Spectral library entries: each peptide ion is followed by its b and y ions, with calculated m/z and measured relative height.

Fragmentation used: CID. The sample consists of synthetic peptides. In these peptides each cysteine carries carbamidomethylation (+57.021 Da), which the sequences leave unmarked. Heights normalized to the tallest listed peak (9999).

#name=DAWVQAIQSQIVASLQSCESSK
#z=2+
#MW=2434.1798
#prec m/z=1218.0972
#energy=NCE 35
373.151(353) "b3+"
450.219(331) "y4+"
472.219(440) "b4+"
598.285(359) "y11++"
600.278(465) "b5+"
610.250(654) "y5+"
671.315(1556) "b6+"
697.282(2876) "y6+"
762.372(197) "y14++"
784.399(2170) "b7+"
825.341(2358) "y7+"
826.401(963) "y15++"
912.457(1094) "b8+"
918.462(16) "y17++"
938.425(2898) "y8+"
982.491(988) "y18++"
999.489(1572) "b9+"
1025.457(8046) "y9+"
1032.026(688) "y19++"
1096.494(9999) "y10+"
1127.548(1246) "b10+"
1160.584(728) "y21++"
1195.562(9027) "y11+"
1240.632(3654) "b11+"
1308.646(2719) "y12+"
1339.700(4467) "b12+"
1410.738(4123) "b13+"
1436.705(2052) "y13+"
1497.770(1689) "b14+"
1523.737(3598) "y14+"
1610.854(413) "b15+"
1651.796(3474) "y15+"
1738.912(754) "b16+"
1764.880(1312) "y16+"
1825.944(258) "b17+"
1835.917(804) "y17+"
1963.975(456) "y18+"
1985.975(90) "b18+"

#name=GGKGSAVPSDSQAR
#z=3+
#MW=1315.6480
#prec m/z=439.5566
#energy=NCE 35
175.119(101) "y1+"
194.103(1) "b5++"
231.127(26) "y4++"
243.145(97) "b3+"
246.156(75) "y2+"
279.156(822) "b7++"
288.640(146) "y5++"
300.167(68) "b4+"
327.682(390) "b8++"
332.156(20) "y6++"
371.198(179) "b9++"
374.215(103) "y3+"
380.683(9999) "y7++"
387.199(48) "b5+"
428.712(334) "b10++"
430.217(185) "y8++"
458.236(699) "b6+"
461.247(271) "y4+"
472.228(120) "b11++"
509.252(20) "y10++"
536.257(201) "b12++"
557.304(8232) "b7+"
571.775(123) "b13++"
576.274(256) "y5+"
601.810(44) "y12++"
630.321(4) "y13++"
654.357(16) "b8+"
663.306(239) "y6+"
760.358(668) "y7+"
856.416(11) "b10+"
859.427(5) "y8+"
943.448(2) "b11+"

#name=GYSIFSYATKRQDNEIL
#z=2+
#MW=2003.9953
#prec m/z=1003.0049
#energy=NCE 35
308.124(351) "b3+"
374.229(116) "y3+"
421.208(160) "b4+"
488.271(316) "y4+"
508.280(110) "y8++"
568.277(372) "b5+"
594.323(306) "y10++"
603.298(160) "y5+"
655.309(431) "b6+"
719.370(850) "y12++"
731.357(320) "y6+"
759.373(4638) "b13++"
792.904(1537) "y13++"
816.394(1797) "b14++"
818.372(757) "b7+"
849.446(826) "y14++"
880.916(4585) "b15++"
887.458(3574) "y7+"
889.409(778) "b8+"
892.963(1638) "y15++"
937.458(9999) "b16++"
974.494(507) "y16++"
990.457(182) "b9+"
1015.553(1000) "y8+"
1116.601(2973) "y9+"
1118.552(454) "b10+"
1187.638(2372) "y10+"
1274.653(923) "b11+"
1350.701(1561) "y11+"
1402.711(629) "b12+"
1437.733(2469) "y12+"
1517.738(2121) "b13+"
1584.802(1052) "y13+"
1631.781(149) "b14+"
1784.918(22) "y15+"

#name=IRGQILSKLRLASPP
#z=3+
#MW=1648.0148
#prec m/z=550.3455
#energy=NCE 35
164.111(2) "b3++"
213.123(598) "y2+"
228.140(26) "b4++"
270.192(209) "b2+"
300.155(183) "y3+"
327.214(140) "b3+"
341.224(109) "b6++"
371.193(77) "y4+"
377.235(55) "y7++"
441.282(566) "y8++"
455.272(210) "b4+"
484.277(366) "y5+"
505.329(225) "b9++"
541.340(902) "y10++"
568.357(293) "b5+"
583.380(119) "b10++"
597.882(54) "y11++"
640.378(344) "y6+"
661.911(199) "y12++"
675.441(1184) "b12++"
681.441(223) "b6+"
690.422(217) "y13++"
718.957(2885) "b13++"
753.462(234) "y7+"
767.483(662) "b14++"
768.473(9999) "b7+"
881.557(132) "y8+"
896.568(235) "b8+"
968.589(113) "y9+"
1009.652(11) "b9+"
1081.673(6) "y10+"

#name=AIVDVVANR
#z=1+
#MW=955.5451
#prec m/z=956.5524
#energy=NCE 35
284.197(21) "b3+"
289.162(87) "y2+"
360.199(224) "y3+"
399.224(1011) "b4+"
459.267(365) "y4+"
498.292(934) "b5+"
558.336(9999) "y5+"
597.361(723) "b6+"
668.398(477) "b7+"
673.363(383) "y6+"
772.431(243) "y7+"
782.441(310) "b8+"
885.515(46) "y8+"

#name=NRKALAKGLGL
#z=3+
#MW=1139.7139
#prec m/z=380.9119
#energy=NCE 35
132.102(2320) "y1+"
136.079(10) "b2++"
189.123(2164) "y2+"
200.127(425) "b3++"
235.645(1813) "b4++"
271.151(658) "b2+"
279.684(281) "y6++"
292.187(2296) "b5++"
327.706(4489) "b6++"
336.226(1390) "y7++"
371.745(2666) "y8++"
391.753(1417) "b7++"
399.246(4209) "b3+"
420.264(1556) "b8++"
435.792(257) "y9++"
470.283(1980) "b4+"
476.806(6035) "b9++"
487.324(2307) "y5+"
505.317(9999) "b10++"
558.361(7895) "y6+"
583.367(442) "b5+"
654.405(367) "b6+"
671.445(1610) "y7+"
742.482(354) "y8+"
782.500(161) "b7+"
839.521(143) "b8+"
870.577(10) "y9+"

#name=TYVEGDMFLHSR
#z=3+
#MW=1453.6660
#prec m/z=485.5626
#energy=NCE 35
175.119(21) "y1+"
200.109(8) "y3++"
256.651(9) "y4++"
262.151(58) "y2+"
265.118(1129) "b2+"
330.185(48) "y5++"
364.187(226) "b3+"
395.705(381) "y6++"
399.210(165) "y3+"
453.219(57) "y7++"
481.729(2) "y8++"
493.229(30) "b4+"
512.294(96) "y4+"
546.251(1730) "y9++"
550.251(12) "b5+"
595.785(9999) "y10++"
659.362(70) "y5+"
665.278(66) "b6+"
677.316(301) "y11++"
790.403(38) "y6+"
796.318(19) "b7+"
905.430(2) "y7+"
943.387(17) "b8+"
962.451(31) "y8+"
1056.471(1) "b9+"
1091.494(1) "y9+"

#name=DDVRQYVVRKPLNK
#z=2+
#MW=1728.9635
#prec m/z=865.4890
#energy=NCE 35
261.156(20) "y2+"
374.240(10) "y3+"
438.714(12) "b7++"
471.293(71) "y4+"
477.316(11) "y8++"
486.231(41) "b4+"
488.248(13) "b8++"
566.299(11) "b9++"
599.388(104) "y5+"
614.289(54) "b5+"
630.346(68) "b10++"
735.415(125) "b12++"
750.462(9999) "y12++"
755.489(57) "y6+"
777.353(26) "b6+"
792.436(994) "b13++"
807.976(1517) "y13++"
854.557(44) "y7+"
876.421(21) "b7+"
953.625(8) "y8+"
1116.689(57) "y9+"
1131.591(55) "b9+"
1244.747(97) "y10+"
1259.686(41) "b10+"

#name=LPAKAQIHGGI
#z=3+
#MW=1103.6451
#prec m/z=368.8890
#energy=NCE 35
132.102(92) "y1+"
189.123(32) "y2+"
192.106(2) "y4++"
205.642(2) "b4++"
211.144(171) "b2+"
241.160(10) "b5++"
246.145(69) "y3+"
248.648(2) "y5++"
282.181(21) "b3+"
305.190(18) "b6++"
312.677(35) "y6++"
348.195(59) "y7++"
361.732(7) "b7++"
383.204(58) "y4+"
410.276(12) "b4+"
412.243(69) "y8++"
430.261(234) "b8++"
447.761(1966) "y9++"
458.772(117) "b9++"
481.313(4) "b5+"
487.283(449) "b10++"
496.288(9999) "y5+"
609.372(40) "b6+"
624.346(17) "y6+"
695.383(54) "y7+"
722.456(2) "b7+"
823.478(18) "y8+"
894.516(1) "y9+"

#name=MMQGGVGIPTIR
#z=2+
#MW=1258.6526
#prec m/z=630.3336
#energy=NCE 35
263.088(249) "b2+"
288.203(280) "y2+"
378.242(155) "y7++"
389.251(498) "y3+"
391.147(521) "b3+"
435.264(102) "y9++"
448.168(370) "b4+"
486.303(9999) "y4+"
499.293(2191) "y10++"
505.190(203) "b5+"
564.813(539) "y11++"
599.388(1229) "y5+"
604.258(2998) "b6+"
656.409(6000) "y6+"
661.280(435) "b7+"
755.477(792) "y7+"
774.364(4843) "b8+"
812.499(806) "y8+"
869.520(2176) "y9+"
871.416(655) "b9+"
972.464(110) "b10+"
997.579(1169) "y10+"
1085.548(287) "b11+"
1128.619(45) "y11+"